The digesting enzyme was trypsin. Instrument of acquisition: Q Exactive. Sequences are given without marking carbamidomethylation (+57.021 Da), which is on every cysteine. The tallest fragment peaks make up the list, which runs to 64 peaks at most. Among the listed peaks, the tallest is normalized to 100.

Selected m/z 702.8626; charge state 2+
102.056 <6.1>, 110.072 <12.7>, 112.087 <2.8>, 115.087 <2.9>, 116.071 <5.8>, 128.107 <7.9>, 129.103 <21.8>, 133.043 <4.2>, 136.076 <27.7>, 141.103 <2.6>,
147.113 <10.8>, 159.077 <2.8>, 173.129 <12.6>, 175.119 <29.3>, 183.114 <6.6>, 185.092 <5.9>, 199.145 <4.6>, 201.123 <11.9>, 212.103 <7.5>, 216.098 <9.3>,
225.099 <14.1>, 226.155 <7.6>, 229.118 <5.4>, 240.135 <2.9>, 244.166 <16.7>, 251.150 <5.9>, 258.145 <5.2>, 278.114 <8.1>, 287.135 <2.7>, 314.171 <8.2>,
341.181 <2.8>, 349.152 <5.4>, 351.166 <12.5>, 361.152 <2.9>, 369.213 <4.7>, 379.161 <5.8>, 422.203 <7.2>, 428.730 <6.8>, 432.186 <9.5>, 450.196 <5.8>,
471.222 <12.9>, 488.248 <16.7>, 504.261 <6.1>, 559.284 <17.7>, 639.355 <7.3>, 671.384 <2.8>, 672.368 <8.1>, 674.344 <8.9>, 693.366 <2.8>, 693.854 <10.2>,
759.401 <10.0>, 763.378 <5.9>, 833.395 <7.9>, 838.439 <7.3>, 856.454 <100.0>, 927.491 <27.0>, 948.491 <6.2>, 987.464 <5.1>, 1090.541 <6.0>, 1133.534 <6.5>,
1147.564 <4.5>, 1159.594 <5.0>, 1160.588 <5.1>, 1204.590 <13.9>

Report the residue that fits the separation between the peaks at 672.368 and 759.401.
Here the gap is 87.033, a match for serine (S) with its residue mass of 87.032.

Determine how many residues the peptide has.
14 residues long.

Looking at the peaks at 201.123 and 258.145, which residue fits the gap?
Measured gap 57.022 versus residue mass 57.021: a match to glycine (G).

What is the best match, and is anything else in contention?
  VTGGYAPSIAPSER | 99%

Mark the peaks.
imm. E: 102.06
imm. R-NH3: 112.09
imm. Y: 136.08
int(TG): 159.08
a2: 173.13
y1: 175.12
b2-H2O: 183.11
int(PS): 185.09
b2: 201.12
int(TGG): 216.10
b3-H2O: 240.14
b3: 258.15
int(GGY): 278.11
y2-NH3: 287.14
int(GGYA): 349.15
int(APSI): 369.21
int(TGGY): 379.16
y8++: 428.73
y4-NH3: 471.22
y4: 488.25
y5: 559.28
y6: 672.37
parent-H2O++: 693.85
y7: 759.40
y8-H2O: 838.44
y8: 856.45
y9: 927.49
y12: 1204.59